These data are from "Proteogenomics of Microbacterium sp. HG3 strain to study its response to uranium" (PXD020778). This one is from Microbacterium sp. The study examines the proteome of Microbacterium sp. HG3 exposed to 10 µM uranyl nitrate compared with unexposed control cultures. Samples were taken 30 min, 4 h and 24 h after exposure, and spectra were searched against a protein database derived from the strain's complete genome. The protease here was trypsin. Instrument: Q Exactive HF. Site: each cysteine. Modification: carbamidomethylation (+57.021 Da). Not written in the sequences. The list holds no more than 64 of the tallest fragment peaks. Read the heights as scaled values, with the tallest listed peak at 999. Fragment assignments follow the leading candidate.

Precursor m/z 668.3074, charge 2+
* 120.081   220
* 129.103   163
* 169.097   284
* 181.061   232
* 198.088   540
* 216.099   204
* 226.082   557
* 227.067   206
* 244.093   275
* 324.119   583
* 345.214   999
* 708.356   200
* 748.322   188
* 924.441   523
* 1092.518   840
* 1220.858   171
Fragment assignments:
345.214,y3
1092.518,y10
324.119,b3-NH3
226.082,b2-H2O
169.097,internal PA
244.093,b2
120.081,imm F
227.067,b2-NH3
216.099,a2
708.356,y6
129.103,y1-H2O
Best candidate: QDPATDTFDPTK
Probability correct: 90%
Precursor mass error: +0.9 ppm
Intensity explained: 73%
Precursor neutral mass: 1334.600 Da
Stretches of unproven order: Q1-D2, P3-D6, T7-D9, P10-K12